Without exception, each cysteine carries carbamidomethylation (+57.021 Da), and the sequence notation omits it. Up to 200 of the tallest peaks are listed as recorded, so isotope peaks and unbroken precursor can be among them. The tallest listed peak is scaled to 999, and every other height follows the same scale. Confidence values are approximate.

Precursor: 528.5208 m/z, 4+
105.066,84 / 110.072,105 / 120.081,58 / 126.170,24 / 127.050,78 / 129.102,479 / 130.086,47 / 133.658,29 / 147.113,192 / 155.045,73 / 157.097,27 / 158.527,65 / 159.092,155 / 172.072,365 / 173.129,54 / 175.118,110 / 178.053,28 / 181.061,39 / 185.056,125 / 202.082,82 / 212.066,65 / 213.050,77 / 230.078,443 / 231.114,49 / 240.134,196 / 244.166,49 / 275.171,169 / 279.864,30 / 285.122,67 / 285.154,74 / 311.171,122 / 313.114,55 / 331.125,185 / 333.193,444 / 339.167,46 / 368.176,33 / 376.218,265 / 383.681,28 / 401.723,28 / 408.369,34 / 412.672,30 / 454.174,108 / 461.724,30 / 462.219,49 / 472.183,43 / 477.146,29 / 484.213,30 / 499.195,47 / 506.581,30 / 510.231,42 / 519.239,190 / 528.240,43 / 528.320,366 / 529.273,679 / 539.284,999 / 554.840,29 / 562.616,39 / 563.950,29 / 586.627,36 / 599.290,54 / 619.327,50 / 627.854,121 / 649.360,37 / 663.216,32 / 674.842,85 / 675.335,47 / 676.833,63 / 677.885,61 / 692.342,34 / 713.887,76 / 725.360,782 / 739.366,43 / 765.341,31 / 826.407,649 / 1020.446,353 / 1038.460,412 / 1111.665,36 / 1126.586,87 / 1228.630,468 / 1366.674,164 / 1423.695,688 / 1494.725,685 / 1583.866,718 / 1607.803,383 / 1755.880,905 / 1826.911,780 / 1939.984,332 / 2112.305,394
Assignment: GNLAAGGRGEPRPLTESDWK
Estimated probability: 0.90
Calculated mass: 2110.0556 Da | Precursor error: -0.7 ppm | Share of listed intensity explained: 27% | Bond coverage: 7 of 19 | Source protein: Glutathione synthetase (gshB, P58578)
Marked peaks: 129.102 y1-H2O, 130.086 y1-NH3, 147.113 y1, 155.045 b2-NH3, 159.092 imm(W), 172.072 b2, 285.154 b3, 333.193 y2, 339.167 b4-NH3, 765.341 y6, 1228.630 y10, 1755.880 y16, 1826.911 y17, 1939.984 y18

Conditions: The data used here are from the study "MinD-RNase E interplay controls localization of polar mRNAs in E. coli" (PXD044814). The sample was taken from Escherichia coli. The study asks which proteins localize E. coli mRNAs to the cell poles. Polar transcripts tagged with MS2 binding sites, or an untagged binding-site control, were expressed in a minicell-producing strain. Proteins bound to MS2-GFP were pulled down from purified minicells with anti-GFP and identified by LC-MS/MS. Minicells purified and lysed; anti-GFP pull-down of MS2-GFP-bound mRNA-protein complexes; on-bead trypsin digestion, C18 stage tips; nano-UPLC (Easy-nLC1000) 240-min gradient on Q Exactive Plus, HCD; MaxQuant/Perseus analysis. Sample details: strain: chi1488 (minicell-producing); material: minicells (cell poles); extract: anti-GFP pull-down of MS2-GFP-bound RNA, on-bead tryptic digest. Cleavage enzyme: trypsin. The instrument was Q Exactive Plus. These are deconvoluted peaks, so an ion of higher charge, the precursor included, can appear at its 1+ m/z.